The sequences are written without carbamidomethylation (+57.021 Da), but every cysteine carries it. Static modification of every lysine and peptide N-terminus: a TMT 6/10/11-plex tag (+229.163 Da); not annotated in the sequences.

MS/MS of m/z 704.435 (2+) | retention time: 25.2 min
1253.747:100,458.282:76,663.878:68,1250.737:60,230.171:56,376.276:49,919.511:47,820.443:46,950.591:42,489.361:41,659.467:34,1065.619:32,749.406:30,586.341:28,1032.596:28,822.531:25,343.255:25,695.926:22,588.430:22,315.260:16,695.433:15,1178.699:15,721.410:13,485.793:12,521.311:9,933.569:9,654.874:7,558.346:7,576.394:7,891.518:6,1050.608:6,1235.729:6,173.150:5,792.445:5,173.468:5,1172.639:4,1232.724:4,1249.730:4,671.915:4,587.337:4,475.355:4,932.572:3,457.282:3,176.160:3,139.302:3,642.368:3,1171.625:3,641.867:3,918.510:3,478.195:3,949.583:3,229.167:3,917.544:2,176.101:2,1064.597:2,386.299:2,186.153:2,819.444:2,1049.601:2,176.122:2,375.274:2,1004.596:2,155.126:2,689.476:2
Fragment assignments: 230.17: tag ion, 315.26: a1, 343.26: b1, 376.28: y1, 458.28: b2, 478.20: int. DQYA, 489.36: y2, 558.35: a3, 586.34: b3, 588.43: y3, 659.47: y4, 695.43: parent-H2O 2+, 695.93: parent-NH3 2+, 721.41: a4, 749.41: b4, 792.45: a5, 820.44: b5, 822.53: y5, 891.52: a6, 919.51: b6, 933.57: y6-NH3, 950.59: y6, 1004.60: a7, 1032.60: b7, 1065.62: y7
Candidate: LDQYAVLK 99%
Modifications: only the fixed ones; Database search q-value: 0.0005; Protein's organism: Chlamydomonas reinhardtii; Observed mass: 1406.855 Da

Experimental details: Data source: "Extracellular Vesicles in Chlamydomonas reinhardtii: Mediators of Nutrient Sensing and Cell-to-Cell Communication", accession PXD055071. Source species: Chlamydomonas reinhardtii. The study examines extracellular vesicles released by the green microalga Chlamydomonas reinhardtii at different growth stages and under nitrogen depletion. EV proteomes were compared across logarithmic growth, nitrogen depletion and plateau (stationary) stage cultures, each in triplicate. Proteolysis was carried out with trypsin. Peptides were fragmented with HCD and the spectra were recorded on Orbitrap Fusion.